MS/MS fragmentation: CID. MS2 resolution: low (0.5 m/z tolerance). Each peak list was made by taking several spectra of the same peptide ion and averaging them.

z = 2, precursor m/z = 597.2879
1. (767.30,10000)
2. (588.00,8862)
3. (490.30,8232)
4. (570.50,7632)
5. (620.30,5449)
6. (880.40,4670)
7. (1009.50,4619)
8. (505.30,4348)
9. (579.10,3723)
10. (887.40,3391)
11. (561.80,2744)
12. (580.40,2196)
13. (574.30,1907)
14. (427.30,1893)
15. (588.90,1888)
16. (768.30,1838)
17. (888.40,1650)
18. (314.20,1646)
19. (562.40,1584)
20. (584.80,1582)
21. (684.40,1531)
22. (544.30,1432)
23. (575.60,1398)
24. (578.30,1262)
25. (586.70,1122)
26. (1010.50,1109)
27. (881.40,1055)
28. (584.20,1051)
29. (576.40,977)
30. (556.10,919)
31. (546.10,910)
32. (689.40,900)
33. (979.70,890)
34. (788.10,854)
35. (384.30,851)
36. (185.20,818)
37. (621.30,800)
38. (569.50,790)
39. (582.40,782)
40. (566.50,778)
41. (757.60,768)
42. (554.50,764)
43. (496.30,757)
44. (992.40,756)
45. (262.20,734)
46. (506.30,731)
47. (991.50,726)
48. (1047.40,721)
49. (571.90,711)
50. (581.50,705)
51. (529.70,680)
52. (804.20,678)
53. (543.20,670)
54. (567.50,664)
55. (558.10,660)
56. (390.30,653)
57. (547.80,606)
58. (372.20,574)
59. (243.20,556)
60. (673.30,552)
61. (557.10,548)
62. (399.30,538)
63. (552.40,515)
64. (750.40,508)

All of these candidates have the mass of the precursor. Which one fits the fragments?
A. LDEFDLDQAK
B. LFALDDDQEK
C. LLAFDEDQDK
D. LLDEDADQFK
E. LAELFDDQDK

E
The b and y ion matches total 5 for A, 1 for B, 6 for C, 2 for D and 15 for E.

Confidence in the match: 99%
Explained peaks:
y2 262.20
y3 390.30
y4 505.30
y5 620.30
y6 767.30
y6 2+ 384.30
y7 880.40
y8 1009.50
b2 185.20
b3 314.20
b4 427.30
b5 574.30
b6 689.40
b9 1047.40
y3-H2O 372.20
y6-NH3 750.40
y8-H2O 991.50
y8-NH3 992.40
y8-H2O 2+ 496.30
a4 399.30
precursor-H2O 2+ 588.00
y4 M+1 506.30
y5 M+1 621.30
y6 M+1 768.30
y7 M+1 881.40
y8 M+1 1010.50